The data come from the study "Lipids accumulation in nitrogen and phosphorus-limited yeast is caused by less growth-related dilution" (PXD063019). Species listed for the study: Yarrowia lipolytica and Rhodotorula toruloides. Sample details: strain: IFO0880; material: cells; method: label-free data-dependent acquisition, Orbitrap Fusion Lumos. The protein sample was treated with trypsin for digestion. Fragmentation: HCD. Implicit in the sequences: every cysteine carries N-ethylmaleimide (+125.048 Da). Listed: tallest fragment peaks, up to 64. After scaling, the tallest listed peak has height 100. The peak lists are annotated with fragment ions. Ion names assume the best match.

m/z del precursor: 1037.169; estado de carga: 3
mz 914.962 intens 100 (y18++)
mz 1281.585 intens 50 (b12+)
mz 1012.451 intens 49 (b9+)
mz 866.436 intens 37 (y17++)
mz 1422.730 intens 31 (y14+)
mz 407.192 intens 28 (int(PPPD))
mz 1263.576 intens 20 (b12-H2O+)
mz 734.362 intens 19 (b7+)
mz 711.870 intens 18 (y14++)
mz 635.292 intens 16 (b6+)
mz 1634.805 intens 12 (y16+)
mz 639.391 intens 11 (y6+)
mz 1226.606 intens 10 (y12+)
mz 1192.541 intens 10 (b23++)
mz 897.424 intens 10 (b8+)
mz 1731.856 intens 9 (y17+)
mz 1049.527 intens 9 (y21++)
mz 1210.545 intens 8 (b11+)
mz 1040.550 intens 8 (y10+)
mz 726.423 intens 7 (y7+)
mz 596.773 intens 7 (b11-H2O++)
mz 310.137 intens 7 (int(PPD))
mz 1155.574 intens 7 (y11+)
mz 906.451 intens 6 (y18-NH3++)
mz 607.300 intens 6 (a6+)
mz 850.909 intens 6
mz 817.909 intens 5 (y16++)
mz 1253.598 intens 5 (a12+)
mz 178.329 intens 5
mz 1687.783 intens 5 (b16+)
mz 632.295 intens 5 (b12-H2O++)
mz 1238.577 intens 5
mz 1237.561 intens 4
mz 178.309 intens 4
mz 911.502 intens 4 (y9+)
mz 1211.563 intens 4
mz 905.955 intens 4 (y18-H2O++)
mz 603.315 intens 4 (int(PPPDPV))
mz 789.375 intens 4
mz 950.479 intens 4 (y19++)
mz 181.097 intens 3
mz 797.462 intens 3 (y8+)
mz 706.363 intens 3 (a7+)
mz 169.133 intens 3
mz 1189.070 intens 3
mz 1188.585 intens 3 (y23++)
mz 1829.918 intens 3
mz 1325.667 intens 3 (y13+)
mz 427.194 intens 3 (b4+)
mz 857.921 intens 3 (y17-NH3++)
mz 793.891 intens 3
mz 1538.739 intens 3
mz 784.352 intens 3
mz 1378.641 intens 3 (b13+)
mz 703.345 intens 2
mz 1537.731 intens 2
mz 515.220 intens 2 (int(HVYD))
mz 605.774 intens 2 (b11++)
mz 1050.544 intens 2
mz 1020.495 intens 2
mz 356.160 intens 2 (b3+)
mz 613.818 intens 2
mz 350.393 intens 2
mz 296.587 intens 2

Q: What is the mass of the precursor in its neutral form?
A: 3108.485 Da, which is the difference m/z − 1.00728 multiplied by 3.

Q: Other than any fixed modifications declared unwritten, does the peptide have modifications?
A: Yes. Modification entry: cyclisation to pyroglutamate on the N-terminus.

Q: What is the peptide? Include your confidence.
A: [Gln->pyro-Glu]-QFPAAHVYDPTAPPPDPVADENASPAARPK (99%)

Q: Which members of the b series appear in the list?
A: b3, b4, b6, b7, b8, b9, b11, b12, b13, b16 and b23.